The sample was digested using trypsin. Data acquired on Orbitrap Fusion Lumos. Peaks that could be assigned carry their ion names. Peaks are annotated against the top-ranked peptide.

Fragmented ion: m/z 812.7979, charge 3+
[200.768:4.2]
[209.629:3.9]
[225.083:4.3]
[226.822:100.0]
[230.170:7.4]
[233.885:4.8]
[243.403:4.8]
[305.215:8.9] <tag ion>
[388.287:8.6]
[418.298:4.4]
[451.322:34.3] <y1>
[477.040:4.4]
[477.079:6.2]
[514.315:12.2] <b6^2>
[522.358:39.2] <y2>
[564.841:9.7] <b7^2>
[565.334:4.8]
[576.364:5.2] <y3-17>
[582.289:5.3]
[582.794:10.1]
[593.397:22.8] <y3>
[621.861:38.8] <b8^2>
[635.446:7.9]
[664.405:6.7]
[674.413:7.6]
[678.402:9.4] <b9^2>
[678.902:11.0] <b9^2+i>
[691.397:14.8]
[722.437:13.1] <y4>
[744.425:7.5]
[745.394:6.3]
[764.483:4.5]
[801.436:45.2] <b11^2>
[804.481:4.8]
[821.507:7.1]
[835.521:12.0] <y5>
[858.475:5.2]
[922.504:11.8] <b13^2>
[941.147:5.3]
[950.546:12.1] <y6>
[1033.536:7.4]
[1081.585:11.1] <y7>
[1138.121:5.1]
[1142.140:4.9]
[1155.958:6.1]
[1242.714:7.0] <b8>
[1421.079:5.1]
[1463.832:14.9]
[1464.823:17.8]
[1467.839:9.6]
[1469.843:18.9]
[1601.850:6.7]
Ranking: {"(+304.21)-RNLPIETNIMDLEAAK(+304.21)": "99%"}
Modified residues: a TMTpro tag on the N-terminus and a TMTpro tag on K16
Monoisotopic mass: 2435.3703 Da
Explained intensity: 47%
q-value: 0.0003
Further peaks fit a co-eluting peptide: (+304.21)-SLADIGEALK(+304.21) (2+, m/z 812.99): y3 635.446, b4 691.397, y4 764.483, b5 804.481, y5 821.507